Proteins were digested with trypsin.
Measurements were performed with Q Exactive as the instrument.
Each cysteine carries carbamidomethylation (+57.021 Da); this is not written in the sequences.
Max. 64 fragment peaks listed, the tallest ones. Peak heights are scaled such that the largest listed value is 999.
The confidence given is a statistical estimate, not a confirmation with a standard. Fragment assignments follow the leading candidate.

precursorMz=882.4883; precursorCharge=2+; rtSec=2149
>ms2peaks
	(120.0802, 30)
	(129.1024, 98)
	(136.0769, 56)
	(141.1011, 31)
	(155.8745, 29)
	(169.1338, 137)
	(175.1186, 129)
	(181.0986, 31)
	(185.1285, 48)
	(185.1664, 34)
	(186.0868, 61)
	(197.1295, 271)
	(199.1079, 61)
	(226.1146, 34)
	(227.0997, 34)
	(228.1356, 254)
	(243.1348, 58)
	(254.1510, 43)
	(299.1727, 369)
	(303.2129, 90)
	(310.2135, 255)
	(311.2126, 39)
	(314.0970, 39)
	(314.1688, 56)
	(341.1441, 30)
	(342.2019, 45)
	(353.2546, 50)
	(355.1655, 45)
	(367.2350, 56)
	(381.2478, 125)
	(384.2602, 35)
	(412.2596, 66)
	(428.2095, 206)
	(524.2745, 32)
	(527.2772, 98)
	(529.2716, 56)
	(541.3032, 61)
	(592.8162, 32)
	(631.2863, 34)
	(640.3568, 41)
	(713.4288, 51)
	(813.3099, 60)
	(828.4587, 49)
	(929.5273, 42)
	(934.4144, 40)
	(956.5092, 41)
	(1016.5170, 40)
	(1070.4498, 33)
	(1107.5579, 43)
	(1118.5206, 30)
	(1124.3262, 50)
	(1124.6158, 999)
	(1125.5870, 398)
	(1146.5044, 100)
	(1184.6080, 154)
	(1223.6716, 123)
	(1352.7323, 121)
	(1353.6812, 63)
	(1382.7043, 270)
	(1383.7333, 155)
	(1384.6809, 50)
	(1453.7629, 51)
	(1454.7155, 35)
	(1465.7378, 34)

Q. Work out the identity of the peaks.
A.
y1	175.1186
y2	303.2129
y7	828.4587
y9	956.5092
y11	1124.6158
y12	1223.6716
y13	1352.7323
b2	228.1356
b3	299.1727
b4	412.2596
b5	541.3032
b6	640.3568
y11-NH3	1107.5579
b5-NH3	524.2745
a4	384.2602
GAG internal	186.0868
IEV internal	342.2019

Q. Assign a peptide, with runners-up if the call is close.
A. INAIEVPAGAGPELEKR
Match confidence: confident, 99%